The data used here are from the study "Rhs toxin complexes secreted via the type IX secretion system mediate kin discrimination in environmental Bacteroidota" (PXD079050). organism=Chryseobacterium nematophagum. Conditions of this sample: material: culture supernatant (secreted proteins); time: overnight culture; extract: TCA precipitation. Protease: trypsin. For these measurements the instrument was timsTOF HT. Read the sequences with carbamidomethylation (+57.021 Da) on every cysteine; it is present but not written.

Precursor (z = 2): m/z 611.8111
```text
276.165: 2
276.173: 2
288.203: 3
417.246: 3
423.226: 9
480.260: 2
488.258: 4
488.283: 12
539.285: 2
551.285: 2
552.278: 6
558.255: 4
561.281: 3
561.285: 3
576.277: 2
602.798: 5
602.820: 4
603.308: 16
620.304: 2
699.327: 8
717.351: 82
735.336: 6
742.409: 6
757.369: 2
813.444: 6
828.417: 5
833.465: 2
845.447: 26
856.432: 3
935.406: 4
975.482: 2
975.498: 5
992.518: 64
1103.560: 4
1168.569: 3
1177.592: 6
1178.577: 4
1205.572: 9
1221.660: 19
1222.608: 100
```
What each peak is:
* 288.203 = y2
* 417.246 = y3
* 488.283 = y4
* 603.308 = y5
* 717.351 = y6
* 845.447 = y7
* 423.226 = y7++
* 992.518 = y8
* 561.281 = y9++
* 620.304 = b5
* 735.336 = b6
* 935.406 = b8
* 828.417 = y7-NH3
* 975.482 = y8-NH3
* 1103.560 = y9-H2O
* 552.278 = y9-H2O++
* 602.798 = precursor-H2O++
* 1222.608 = precursor
* 276.173 = internal FK
Peptide call: TEFKNDAELR
Reliability: firm, 99%
Calculated monoisotopic mass: 1221.5990 Da
Matched intensity: 78%
Bond coverage: 8 of 9
Taxon: Chryseobacterium nematophagum
Neutral mass: 1221.608 Da
Order not shown by the fragments: L9-R10